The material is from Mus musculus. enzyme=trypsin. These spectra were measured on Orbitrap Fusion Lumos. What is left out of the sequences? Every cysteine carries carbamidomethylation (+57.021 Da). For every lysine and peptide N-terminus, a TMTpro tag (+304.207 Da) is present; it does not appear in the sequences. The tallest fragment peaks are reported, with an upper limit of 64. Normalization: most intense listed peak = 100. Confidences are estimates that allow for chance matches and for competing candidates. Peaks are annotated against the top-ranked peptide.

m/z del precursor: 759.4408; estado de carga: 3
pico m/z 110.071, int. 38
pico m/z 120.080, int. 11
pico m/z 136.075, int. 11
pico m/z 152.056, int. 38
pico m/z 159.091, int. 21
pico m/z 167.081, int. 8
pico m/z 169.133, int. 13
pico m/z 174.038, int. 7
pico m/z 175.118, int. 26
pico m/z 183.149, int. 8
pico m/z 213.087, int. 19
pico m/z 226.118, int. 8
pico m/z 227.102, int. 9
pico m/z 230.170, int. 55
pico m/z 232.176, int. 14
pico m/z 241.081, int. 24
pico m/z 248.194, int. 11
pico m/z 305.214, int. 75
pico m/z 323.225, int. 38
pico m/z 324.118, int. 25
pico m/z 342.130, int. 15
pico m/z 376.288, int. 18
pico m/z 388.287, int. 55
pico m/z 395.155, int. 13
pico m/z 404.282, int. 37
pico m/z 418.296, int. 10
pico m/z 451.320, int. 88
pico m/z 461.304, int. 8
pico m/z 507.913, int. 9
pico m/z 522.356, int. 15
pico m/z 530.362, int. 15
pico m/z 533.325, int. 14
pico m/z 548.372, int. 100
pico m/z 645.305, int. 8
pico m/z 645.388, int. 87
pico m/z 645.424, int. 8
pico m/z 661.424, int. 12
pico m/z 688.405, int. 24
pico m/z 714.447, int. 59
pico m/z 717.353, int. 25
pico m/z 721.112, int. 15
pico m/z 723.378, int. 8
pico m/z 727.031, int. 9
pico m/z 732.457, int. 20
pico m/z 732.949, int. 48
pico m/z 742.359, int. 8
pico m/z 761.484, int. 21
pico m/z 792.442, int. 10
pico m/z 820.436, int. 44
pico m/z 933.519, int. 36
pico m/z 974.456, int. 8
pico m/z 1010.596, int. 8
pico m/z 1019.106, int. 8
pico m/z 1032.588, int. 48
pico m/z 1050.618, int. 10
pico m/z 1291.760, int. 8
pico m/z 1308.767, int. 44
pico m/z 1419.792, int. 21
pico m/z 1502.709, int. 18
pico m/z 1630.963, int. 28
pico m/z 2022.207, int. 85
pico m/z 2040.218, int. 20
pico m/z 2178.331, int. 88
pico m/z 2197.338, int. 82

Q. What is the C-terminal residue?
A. That is lysine (K).

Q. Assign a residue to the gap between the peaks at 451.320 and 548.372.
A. The match is proline (P): gap 97.052, residue mass 97.053.

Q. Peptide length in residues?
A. 12 amino acid residues.

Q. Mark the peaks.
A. 305.214 -> whole tag; 376.288 -> a1; 404.282 -> b1; 451.320 -> y1; 530.362 -> y2-H2O; 533.325 -> b2; 548.372 -> y2; 714.447 -> y4-H3PO4; 732.949 -> b8²⁺; 792.442 -> a5; 820.436 -> b5; 933.519 -> b6; 1032.588 -> b7; 1630.963 -> b10-H3PO4

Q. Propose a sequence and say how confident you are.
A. VEGTEIVKPS[+79.9663]PK 0.99

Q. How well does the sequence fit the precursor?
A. The deviation from the calculated m/z of 759.4410 is -0.2 ppm.

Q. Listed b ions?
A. b1, b2, b5, b6, b7 and b8.

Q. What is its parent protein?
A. E3 ubiquitin-protein ligase RBBP6 (Rbbp6, P97868), residues 1170 to 1181.